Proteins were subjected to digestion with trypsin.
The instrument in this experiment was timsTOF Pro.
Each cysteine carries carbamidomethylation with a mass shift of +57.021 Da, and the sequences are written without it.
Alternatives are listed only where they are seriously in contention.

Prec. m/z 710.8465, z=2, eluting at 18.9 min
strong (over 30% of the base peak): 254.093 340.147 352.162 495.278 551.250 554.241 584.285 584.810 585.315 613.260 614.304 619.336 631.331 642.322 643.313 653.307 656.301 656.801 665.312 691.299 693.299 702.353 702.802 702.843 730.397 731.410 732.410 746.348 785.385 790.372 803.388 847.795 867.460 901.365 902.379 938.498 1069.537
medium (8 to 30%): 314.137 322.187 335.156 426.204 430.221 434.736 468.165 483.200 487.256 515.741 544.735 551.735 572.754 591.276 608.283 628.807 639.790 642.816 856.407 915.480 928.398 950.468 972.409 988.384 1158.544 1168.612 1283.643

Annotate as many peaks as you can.
631.33 → y5
730.40 → y6 +V
867.46 → y7 +H
938.50 → y8 +A
1069.54 → y9 +M
1168.61 → y10 +V
584.81 → y10²⁺
1283.64 → y11 +D
642.32 → y11²⁺
352.16 → b3 +HDV
483.20 → b4 +M
554.24 → b5 +A
691.30 → b6 +H
790.37 → b7 +V
614.30 → y5-NH3
340.15 → int MAH
585.32 → y10²⁺ 13C

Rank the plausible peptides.
  HDVMAHVHTFAR	almost certain, 99%

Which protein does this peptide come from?
Adenylosuccinate lyase (EDS130_LOCUS14490, A0A814GCF9, Adineta ricciae), residues 228 to 239 (not unique: other genes encoding it, 12).